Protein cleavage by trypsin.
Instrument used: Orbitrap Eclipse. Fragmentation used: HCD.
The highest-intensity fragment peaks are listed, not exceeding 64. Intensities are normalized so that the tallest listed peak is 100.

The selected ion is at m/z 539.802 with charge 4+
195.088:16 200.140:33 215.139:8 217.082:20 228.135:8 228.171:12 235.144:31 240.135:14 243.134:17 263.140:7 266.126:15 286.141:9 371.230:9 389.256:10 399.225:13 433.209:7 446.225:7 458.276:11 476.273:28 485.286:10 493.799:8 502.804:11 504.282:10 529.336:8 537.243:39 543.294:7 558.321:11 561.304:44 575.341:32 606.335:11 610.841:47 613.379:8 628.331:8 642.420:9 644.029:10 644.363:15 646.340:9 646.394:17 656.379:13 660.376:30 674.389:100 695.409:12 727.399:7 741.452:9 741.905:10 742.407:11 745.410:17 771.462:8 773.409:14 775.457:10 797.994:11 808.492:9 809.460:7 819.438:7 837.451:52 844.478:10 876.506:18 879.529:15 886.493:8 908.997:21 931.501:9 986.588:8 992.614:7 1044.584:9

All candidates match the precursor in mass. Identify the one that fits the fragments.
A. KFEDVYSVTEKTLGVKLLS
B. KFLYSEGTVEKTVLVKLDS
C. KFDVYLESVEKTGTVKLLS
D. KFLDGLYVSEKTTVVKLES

D, KFLDGLYVSEKTTVVKLES. b and y ions with a match: 1 for A, 2 for B, 0 for C and 12 for D.

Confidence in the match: very high
Peak assignments:
m/z 476.273: y(4)+
m/z 575.341: y(5)+
m/z 775.457: y(7)+
m/z 876.506: y(8)+
m/z 502.804: y(9)++
m/z 610.841: y(11)++
m/z 660.376: y(12)++
m/z 389.256: b(3)+
m/z 504.282: b(4)+
m/z 561.304: b(5)+
m/z 674.389: b(6)+
m/z 837.451: b(7)+
m/z 217.082: y(2)-H2O+
m/z 986.588: y(9)-H2O+
m/z 493.799: y(9)-H2O++
m/z 543.294: b(5)-H2O+
m/z 656.379: b(6)-H2O+
m/z 819.438: b(7)-H2O+
m/z 646.394: a(6)+
m/z 809.460: a(7)+
m/z 215.139: internal-LE-CO
m/z 228.171: internal-VK
m/z 235.144: internal-YV-CO
m/z 243.134: internal-LE
m/z 263.140: internal-YV
m/z 286.141: internal-LDG
m/z 371.230: internal-KLE
m/z 399.225: internal-LDGL
m/z 433.209: internal-FLDG
m/z 446.225: internal-SEKT